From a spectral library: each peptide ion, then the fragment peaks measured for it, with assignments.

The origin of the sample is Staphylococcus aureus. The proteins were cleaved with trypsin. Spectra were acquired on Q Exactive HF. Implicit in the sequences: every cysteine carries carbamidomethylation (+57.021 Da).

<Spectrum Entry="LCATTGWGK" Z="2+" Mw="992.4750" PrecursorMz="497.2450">
<masses>70.07 72.08 74.06 84.05 84.08 86.10 102.06 104.05 110.07 116.02 120.08 129.07 129.10 130.07 130.09 131.12 133.04 136.08 141.07 147.11 155.12 156.08 157.13 159.09 161.04 169.13 172.12 175.12 181.10 183.11 185.09 186.12 197.13 201.11 204.08 204.13 215.14 217.14 229.10 232.08 244.11 246.13 252.11 254.15 257.10 257.14 264.17 274.12 285.13 298.10 310.18 313.15 375.69 390.21 447.24 466.24 489.25 548.28 613.31 646.32 649.33 702.37 720.37 750.37</masses>
<heights>117 115 35 93 218 999 52 38 346 39 124 75 210 30 125 422 173 308 30 154 30 41 165 236 37 31 47 82 32 106 33 60 52 32 88 235 44 64 53 40 32 216 35 42 67 30 44 111 35 33 37 42 32 109 130 36 37 91 82 32 89 31 76 32</heights>
<ion>"" "" "imm. T" "" "imm. K-NH3" "imm. L/I" "" "" "" "" "" "" "y1-H2O" "" "y1-NH3" "" "imm. C(cam)" "" "" "y1" "" "" "" "imm. W" "" "" "" "" "" "" "" "y2-H2O" "" "" "" "y2" "" "" "" "" "" "a2" "" "" "" "" "" "b2" "" "" "" "" "" "y3" "y4" "" "" "y5" "" "" "y6" "" "y7" ""</ion>
</Spectrum>
Estimated probability: 0.99

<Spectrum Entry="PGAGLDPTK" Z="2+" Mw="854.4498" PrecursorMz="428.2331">
<masses>60.05 61.01 70.07 72.08 73.05 74.06 84.04 84.08 86.10 91.06 98.06 101.07 102.06 104.05 106.05 110.07 116.07 120.08 127.09 129.10 130.07 130.09 136.08 147.11 149.05 155.08 156.08 161.09 166.06 167.06 167.09 171.11 175.09 195.09 198.12 199.11 203.08 213.10 217.12 223.11 226.12 230.15 234.14 235.12 248.16 258.14 262.14 266.16 273.13 283.14 284.17 286.14 301.13 327.20 341.02 341.19 345.21 359.03 368.23 396.22 460.24 511.25 524.27 758.40</masses>
<heights>20 33 999 108 69 47 60 218 132 42 24 27 66 217 28 196 22 210 96 202 52 153 209 235 47 209 32 25 21 41 27 82 58 63 21 72 26 21 23 62 74 34 26 94 114 32 34 25 30 51 23 29 41 52 70 44 348 196 54 28 26 64 21 27</heights>
<ion>"" "" "imm. P" "" "" "imm. T" "" "imm. K-NH3" "imm. L/I" "" "" "" "" "" "" "" "" "" "a2" "y1-H2O" "" "y1-NH3" "" "y1" "" "b2" "" "" "" "" "" "int GL" "" "" "a3" "int PT" "" "" "" "" "b3" "y2-H2O" "" "" "y2" "" "" "" "" "b4" "" "int GLD" "" "y3-H2O" "" "" "y3" "" "a5" "b5" "y4" "b6" "" "y8"</ion>
</Spectrum>
Estimated probability: 0.99

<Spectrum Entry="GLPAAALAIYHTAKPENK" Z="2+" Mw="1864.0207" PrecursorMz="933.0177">
<masses>129.10 141.10 143.12 147.11 169.10 175.12 186.12 226.12 227.10 239.11 240.13 244.09 245.08 256.17 261.16 268.17 283.18 288.20 294.18 297.16 301.13 311.17 326.13 327.20 339.20 341.15 359.16 365.22 368.19 382.25 396.26 410.24 420.23 424.26 438.25 453.28 481.28 487.25 495.29 552.31 570.20 586.30 601.31 615.35 630.36 657.34 665.40 686.38 770.42 785.43 787.43 847.96 861.44 888.44 889.43 905.47 915.45 916.44 924.49 1087.55 1200.64 1271.67 1384.76 1455.79</masses>
<heights>242 215 161 135 384 177 108 97 91 142 700 154 89 104 347 176 144 370 107 125 129 563 114 103 141 103 91 143 117 175 123 197 120 253 185 199 328 806 392 134 200 151 119 172 186 91 142 130 100 117 218 157 130 281 493 999 153 106 250 308 234 351 172 134</heights>
<ion>"y1-H2O" "" "a2" "y1" "" "" "" "" "" "" "int PAA" "" "" "int AAL" "y2" "b3" "" "" "" "" "" "int PAAA" "" "int AAAL" "b4" "int PEN" "" "" "" "a5" "" "b5" "" "int PAAAL" "int HTAK" "a6" "b6" "y4" "int PAAALA" "" "" "" "" "y5" "" "" "b8" "y6" "" "" "y7" "y16 2+" "" "" "" "" "" "" "y8" "y9" "y10" "y11" "y12" "y13"</ion>
</Spectrum>
Estimated probability: 0.99